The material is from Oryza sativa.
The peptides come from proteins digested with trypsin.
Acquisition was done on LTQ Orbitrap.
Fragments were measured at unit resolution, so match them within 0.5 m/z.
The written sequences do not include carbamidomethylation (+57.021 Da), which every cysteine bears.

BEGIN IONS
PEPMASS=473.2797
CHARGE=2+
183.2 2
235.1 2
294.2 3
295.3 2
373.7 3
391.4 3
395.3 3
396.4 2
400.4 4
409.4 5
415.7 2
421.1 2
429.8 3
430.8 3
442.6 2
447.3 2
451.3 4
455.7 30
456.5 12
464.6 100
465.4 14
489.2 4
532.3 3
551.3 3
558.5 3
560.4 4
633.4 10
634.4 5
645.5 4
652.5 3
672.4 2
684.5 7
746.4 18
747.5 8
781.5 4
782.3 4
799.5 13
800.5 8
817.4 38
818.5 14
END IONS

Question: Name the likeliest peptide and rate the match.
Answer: {"KAITHTFK": "99%"}

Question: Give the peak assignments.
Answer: 183.2 b2-NH3, 294.2 y2, 373.7 y6++, 395.3 y3, 409.4 y7++, 464.6 p-H2O++, 532.3 y4, 551.3 b5, 633.4 y5, 652.5 b6, 746.4 y6, 747.5 y6 M+1, 781.5 b7-H2O, 799.5 b7, 800.5 b7 M+1, 817.4 y7, 818.5 y7 M+1

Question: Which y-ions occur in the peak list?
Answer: y2, y3, y4, y5, y6 and y7.

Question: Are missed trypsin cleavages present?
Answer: Yes, 1: after K1.

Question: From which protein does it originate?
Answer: Os01g0210600 protein (Os01g0210600, Q9LE07), residues 63 to 70.